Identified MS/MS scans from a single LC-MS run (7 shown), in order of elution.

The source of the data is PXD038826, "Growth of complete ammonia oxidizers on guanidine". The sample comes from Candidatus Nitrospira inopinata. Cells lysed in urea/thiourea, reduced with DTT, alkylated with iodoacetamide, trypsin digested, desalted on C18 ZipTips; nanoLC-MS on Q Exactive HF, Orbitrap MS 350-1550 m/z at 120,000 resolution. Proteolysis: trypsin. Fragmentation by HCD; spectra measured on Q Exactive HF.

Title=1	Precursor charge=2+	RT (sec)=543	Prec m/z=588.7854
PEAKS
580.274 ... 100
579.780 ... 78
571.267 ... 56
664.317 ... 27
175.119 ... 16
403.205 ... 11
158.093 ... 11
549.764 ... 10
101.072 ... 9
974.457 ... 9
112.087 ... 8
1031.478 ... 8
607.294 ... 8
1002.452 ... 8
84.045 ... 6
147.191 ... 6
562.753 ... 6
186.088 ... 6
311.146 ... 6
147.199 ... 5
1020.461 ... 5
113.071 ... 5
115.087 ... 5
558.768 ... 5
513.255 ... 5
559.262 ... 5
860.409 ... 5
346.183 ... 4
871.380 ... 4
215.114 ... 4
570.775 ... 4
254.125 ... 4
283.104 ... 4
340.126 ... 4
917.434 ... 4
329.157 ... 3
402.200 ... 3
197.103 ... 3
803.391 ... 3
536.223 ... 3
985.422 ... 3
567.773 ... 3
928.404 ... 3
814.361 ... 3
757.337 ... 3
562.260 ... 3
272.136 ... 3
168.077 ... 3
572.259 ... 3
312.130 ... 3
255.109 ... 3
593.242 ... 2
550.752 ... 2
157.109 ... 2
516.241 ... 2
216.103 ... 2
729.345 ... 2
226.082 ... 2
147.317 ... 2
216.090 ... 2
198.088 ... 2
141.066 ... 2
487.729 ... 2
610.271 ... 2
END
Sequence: QGGGGRGGFGGGGR
Match confidence: highly likely, 90%
Peak labels: 84.045: immonium Q-NH3; 101.072: a1; 112.087: immonium R-NH3; 157.109: y1-H2O; 158.093: a2; 168.077: b2-H2O; 175.119: y1; 186.088: b2; 215.114: a3; 226.082: b3-NH3; 272.136: y3-NH3; 283.104: b4-NH3; 329.157: y4-NH3; 340.126: b5-NH3; 346.183: y4; 402.200: y9-NH3 2+; 403.205: y5; 487.729: y12-NH3 2+; 513.255: b6; 516.241: y13-NH3 2+; 579.780: parent-H2O 2+; 580.274: parent-NH3 2+; 607.294: y7; 610.271: b8-NH3; 664.317: y8; 757.337: b9-NH3; 803.391: y9-NH3; 814.361: b10-NH3; 860.409: y10-NH3; 871.380: b11-NH3; 917.434: y11-NH3; 928.404: b12-NH3; 974.457: y12-NH3; 985.422: b13-NH3; 1002.452: b13; 1031.478: y13-NH3

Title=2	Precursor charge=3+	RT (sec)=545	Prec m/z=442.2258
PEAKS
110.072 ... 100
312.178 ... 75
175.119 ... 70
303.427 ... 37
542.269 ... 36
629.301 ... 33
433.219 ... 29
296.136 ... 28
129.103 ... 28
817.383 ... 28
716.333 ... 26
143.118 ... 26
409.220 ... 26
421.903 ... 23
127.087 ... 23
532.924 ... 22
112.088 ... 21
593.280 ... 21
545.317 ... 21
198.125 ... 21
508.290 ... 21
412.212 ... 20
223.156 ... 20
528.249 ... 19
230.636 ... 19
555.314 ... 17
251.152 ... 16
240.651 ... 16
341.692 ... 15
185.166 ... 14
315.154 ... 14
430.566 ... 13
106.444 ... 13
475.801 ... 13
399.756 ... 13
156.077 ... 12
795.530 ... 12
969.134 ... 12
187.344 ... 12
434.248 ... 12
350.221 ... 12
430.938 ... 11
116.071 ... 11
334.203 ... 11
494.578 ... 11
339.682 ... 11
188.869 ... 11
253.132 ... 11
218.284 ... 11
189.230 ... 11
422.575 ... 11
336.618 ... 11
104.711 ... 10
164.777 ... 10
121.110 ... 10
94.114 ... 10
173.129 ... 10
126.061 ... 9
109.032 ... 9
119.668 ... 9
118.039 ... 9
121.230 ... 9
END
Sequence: GTHIVTSSTEHR
Match confidence: almost certain, 99%
Peak labels: 110.072: immonium H; 112.088: immonium R-NH3; 175.119: y1; 296.136: b3; 312.178: y2; 315.154: y5 2+; 339.682: b7-H2O 2+; 350.221: internal HIV; 409.220: b4; 508.290: b5; 542.269: y4; 629.301: y5; 716.333: y6; 817.383: y7

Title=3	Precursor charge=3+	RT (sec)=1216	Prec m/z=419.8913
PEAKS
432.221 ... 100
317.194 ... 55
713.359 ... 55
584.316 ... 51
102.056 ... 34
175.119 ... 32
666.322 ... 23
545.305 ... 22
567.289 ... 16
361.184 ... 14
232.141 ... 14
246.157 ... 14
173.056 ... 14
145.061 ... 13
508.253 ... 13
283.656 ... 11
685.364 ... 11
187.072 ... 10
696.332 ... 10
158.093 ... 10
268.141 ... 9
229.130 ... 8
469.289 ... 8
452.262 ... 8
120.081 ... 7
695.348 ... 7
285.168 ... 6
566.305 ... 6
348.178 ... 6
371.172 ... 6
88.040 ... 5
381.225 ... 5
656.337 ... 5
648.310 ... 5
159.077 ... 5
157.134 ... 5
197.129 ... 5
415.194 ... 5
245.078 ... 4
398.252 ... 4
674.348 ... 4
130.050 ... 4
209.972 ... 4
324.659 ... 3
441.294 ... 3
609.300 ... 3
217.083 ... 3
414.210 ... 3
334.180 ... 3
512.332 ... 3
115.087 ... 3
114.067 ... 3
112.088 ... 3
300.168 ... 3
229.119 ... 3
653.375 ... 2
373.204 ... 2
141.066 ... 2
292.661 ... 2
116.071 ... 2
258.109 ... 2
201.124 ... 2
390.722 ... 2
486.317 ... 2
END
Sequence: QRLADELDAAR
Match confidence: almost certain, 99%
Peak labels: 88.040: immonium D; 102.056: immonium E; 112.088: immonium R-NH3; 158.093: y1-NH3; 159.077: internal AD-CO; 175.119: y1; 187.072: internal AD; 201.124: internal LD-CO; 217.083: internal DE-CO; 229.119: internal LD; 229.130: y2-NH3; 245.078: internal DE; 246.157: y2; 258.109: internal DAA; 268.141: b2-NH3; 283.656: b5-H2O 2+; 285.168: b2; 292.661: b5 2+; 300.168: y3-NH3; 317.194: y3; 348.178: b6-H2O 2+; 381.225: b3-NH3; 398.252: b3; 414.210: parent-NH3 3+; 415.194: y4-NH3; 432.221: y4; 441.294: a4; 452.262: b4-NH3; 469.289: b4; 545.305: y5; 566.305: b5-H2O; 567.289: b5-NH3; 584.316: b5; 656.337: y6-H2O; 674.348: y6; 685.364: a6; 695.348: b6-H2O; 696.332: b6-NH3; 713.359: b6

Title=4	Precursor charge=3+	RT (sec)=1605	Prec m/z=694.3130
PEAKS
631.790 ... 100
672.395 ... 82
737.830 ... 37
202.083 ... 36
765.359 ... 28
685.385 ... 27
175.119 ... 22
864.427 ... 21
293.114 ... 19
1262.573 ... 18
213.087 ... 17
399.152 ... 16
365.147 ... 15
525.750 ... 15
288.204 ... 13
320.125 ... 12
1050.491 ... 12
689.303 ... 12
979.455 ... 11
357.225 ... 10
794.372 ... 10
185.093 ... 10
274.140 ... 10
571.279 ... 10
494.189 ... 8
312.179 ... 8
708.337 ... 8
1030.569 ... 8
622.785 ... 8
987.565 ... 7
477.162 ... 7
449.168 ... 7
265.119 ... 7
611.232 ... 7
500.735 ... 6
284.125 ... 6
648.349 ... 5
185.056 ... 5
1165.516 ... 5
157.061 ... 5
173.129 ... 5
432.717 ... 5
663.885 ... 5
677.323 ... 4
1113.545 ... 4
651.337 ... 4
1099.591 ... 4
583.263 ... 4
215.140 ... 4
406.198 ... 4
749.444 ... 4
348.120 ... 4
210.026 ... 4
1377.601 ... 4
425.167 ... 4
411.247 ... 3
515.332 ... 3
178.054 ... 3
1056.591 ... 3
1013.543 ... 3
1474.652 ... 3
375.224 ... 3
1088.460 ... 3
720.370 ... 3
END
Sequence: SNYELPDPDADVGHC[Carbamidomethyl]VHR
Match confidence: almost certain, 99%
Peak labels: 175.119: y1; 185.056: b2-NH3; 185.093: internal PD-CO; 202.083: b2; 213.087: internal PD; 265.119: internal YE-CO; 284.125: internal PDA; 293.114: internal YE; 312.179: y2; 348.120: b3-NH3; 365.147: b3; 399.152: internal DPDA; 406.198: internal YEL; 411.247: y3; 425.167: internal PDPD; 432.717: y7 2+; 477.162: b4-NH3; 494.189: b4; 525.750: y9 2+; 571.279: y4; 583.263: y10 2+; 611.232: internal PDPDAD; 622.785: y11-H2O 2+; 631.790: y11 2+; 689.303: y12 2+; 708.337: y5; 737.830: y13 2+; 765.359: y6; 794.372: y14 2+; 864.427: y7; 979.455: y8; 1050.491: y9; 1165.516: y10; 1262.573: y11; 1377.601: y12; 1474.652: y13

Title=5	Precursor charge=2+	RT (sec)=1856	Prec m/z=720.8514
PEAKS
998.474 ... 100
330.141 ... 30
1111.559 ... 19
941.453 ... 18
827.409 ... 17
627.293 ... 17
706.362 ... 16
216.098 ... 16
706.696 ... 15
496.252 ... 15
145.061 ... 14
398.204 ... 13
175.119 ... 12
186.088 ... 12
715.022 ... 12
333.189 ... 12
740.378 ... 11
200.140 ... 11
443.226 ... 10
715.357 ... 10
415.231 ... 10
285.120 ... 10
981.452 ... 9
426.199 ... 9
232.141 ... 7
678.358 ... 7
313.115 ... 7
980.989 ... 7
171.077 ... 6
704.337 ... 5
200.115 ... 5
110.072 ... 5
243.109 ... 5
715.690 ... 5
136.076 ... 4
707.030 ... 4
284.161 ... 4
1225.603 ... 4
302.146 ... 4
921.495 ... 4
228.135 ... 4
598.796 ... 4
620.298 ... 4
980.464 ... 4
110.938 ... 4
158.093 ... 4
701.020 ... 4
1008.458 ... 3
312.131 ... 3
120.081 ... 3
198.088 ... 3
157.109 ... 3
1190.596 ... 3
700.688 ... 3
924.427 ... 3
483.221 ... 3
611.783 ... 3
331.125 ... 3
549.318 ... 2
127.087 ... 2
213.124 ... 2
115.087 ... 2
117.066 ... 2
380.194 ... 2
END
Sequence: SGANIGNSLMYTGR
Match confidence: almost certain, 99%
Peak labels: 117.066: a2; 136.076: immonium Y; 145.061: b2; 157.109: y1-H2O; 158.093: y1-NH3; 175.119: y1; 186.088: internal AN; 198.088: b3-H2O; 200.140: internal NI-CO; 216.098: b3; 228.135: internal NI; 232.141: y2; 243.109: internal GAN; 302.146: a4; 312.131: b4-H2O; 313.115: b4-NH3; 330.141: b4; 333.189: y3; 415.231: a5; 426.199: b5-NH3; 443.226: b5; 483.221: b6-NH3; 496.252: y4; 627.293: y5; 740.378: y6; 827.409: y7; 924.427: y8-NH3; 941.453: y8; 980.464: y9-H2O; 981.452: y9-NH3; 998.474: y9; 1111.559: y10; 1225.603: y11

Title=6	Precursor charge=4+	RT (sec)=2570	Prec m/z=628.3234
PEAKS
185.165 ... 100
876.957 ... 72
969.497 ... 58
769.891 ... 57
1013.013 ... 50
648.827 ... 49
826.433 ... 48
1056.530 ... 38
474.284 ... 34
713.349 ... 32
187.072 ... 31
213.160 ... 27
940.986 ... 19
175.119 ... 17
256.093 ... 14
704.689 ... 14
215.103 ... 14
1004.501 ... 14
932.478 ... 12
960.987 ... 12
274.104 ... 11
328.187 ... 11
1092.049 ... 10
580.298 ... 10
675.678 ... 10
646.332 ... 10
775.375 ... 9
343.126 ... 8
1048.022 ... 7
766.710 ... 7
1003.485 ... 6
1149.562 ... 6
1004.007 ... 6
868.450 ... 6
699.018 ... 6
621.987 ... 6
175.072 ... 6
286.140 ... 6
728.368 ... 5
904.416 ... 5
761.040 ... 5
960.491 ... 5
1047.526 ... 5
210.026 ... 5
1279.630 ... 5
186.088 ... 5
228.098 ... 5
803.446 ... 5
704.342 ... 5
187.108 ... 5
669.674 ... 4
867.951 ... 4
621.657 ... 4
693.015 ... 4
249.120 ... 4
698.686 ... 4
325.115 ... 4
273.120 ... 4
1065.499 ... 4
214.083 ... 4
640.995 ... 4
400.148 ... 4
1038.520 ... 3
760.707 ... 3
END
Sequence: IVDASSGQTLLEHRVEEGDIWR
Match confidence: almost certain, 99%
Peak labels: 175.072: internal SS; 175.119: y1; 185.165: a2; 186.088: internal GQ; 187.072: internal DA; 187.108: internal VD-CO; 213.160: b2; 215.103: internal VD; 256.093: internal DAS-H2O; 273.120: internal SGQ; 274.104: internal DAS; 286.140: internal VDA; 328.187: b3; 474.284: y3; 580.298: y9 2+; 646.332: y5; 648.827: y10 2+; 675.678: y17 3+; 704.342: y11-H2O 2+; 704.689: y18 3+; 713.349: y11 2+; 728.368: y19 3+; 766.710: y20 3+; 769.891: y12 2+; 775.375: y6; 826.433: y13 2+; 867.951: y14-H2O 2+; 868.450: b16 2+; 876.957: y14 2+; 904.416: y7; 932.478: y15-NH3 2+; 940.986: y15 2+; 960.491: y16-H2O 2+; 960.987: y16-NH3 2+; 969.497: y16 2+; 1003.485: y8; 1004.007: y17-H2O 2+; 1004.501: y17-NH3 2+; 1013.013: y17 2+; 1047.526: y18-H2O 2+; 1048.022: y18-NH3 2+; 1056.530: y18 2+; 1092.049: y19 2+; 1149.562: y20 2+; 1279.630: y10-NH3

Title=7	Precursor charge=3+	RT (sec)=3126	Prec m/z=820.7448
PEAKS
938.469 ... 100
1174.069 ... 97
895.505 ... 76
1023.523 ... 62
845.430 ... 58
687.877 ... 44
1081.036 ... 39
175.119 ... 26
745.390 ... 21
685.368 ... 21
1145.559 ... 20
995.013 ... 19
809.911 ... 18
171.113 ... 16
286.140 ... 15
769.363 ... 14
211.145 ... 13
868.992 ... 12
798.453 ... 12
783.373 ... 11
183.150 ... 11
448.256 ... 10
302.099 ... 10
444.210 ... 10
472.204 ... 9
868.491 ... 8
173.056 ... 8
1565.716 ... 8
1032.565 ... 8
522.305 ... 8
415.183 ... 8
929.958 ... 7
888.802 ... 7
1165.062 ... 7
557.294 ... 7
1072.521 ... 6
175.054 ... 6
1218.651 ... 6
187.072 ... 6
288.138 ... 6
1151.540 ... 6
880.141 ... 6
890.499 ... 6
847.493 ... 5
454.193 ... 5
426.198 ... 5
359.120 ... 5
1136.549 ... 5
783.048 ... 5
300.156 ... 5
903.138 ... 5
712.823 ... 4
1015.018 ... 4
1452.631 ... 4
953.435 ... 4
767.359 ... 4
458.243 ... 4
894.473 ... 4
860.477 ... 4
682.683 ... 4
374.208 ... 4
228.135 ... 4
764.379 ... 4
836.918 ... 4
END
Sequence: IGEDGLWAEDRWHPLYYAIR
Match confidence: almost certain, 99%
Peak labels: 171.113: b2; 173.056: internal DG; 175.119: y1; 183.150: internal PL-CO; 187.072: internal GE; 211.145: internal PL; 286.140: internal DGL; 300.156: b3; 302.099: internal GED; 359.120: internal GEDG; 374.208: internal PLY; 415.183: b4; 444.210: a5; 448.256: y7 2+; 454.193: b5-H2O; 472.204: b5; 522.305: y4; 685.368: y5; 687.877: y10 2+; 745.390: y11 2+; 783.048: y19 3+; 798.453: y6; 809.911: y12 2+; 836.918: y13-NH3 2+; 845.430: y13 2+; 895.505: y7; 929.958: y14-NH3 2+; 938.469: y14 2+; 953.435: b9-H2O; 995.013: y15 2+; 1015.018: y16-NH3 2+; 1023.523: y16 2+; 1032.565: y8; 1072.521: y17-NH3 2+; 1081.036: y17 2+; 1136.549: y18-H2O 2+; 1145.559: y18 2+; 1165.062: y19-H2O 2+; 1174.069: y19 2+; 1218.651: y9; 1565.716: b13